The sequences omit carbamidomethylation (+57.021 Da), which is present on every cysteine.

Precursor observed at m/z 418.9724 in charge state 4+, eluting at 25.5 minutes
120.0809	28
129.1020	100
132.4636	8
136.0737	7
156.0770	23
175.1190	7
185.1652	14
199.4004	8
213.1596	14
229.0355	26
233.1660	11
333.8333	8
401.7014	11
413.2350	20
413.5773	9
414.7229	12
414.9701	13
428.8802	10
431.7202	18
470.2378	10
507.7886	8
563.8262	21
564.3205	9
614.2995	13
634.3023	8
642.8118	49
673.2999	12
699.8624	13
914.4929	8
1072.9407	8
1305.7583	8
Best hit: KFLGEVHCGTNVRR
ID confidence: fairly confident, 90%
Modifications: only the fixed ones | Elemental formula: C71H117N25O20S | Calculated mass: 1671.8627 Da | Mass error: -1.3 ppm | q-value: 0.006 | Protein: Protein-arginine deiminase type-2 (PADI2, Q9Y2J8) | Observed mass: 1671.860 Da | Stretches of unproven order: K1-L3, E5-V6, C8-R13
Ions assigned:
642.81 → y11 2+
120.08 → F immonium
431.72 → y7 2+
414.97 → precursor-NH3 4+ isotope
614.30 → y10 2+
414.72 → precursor-NH3 4+
428.88 → y11 3+
634.30 → y11-NH3 2+
333.83 → y8 3+
175.12 → y1

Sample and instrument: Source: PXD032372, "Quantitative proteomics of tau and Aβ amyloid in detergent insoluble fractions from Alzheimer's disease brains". Sampled organism(s): Homo sapiens. 1% sarkosyl extraction of frontal cortex, 100,000g pellet, trypsin or Lys-N digestion, stable isotope labelled standards, label-free LC-MS/MS on Orbitrap. Sample details: material: frontal cortex; clinical group: Alzheimer's disease. Digestion: Lys-N. The peptide ions were fragmented by HCD; the mass spectrometer was Orbitrap Eclipse.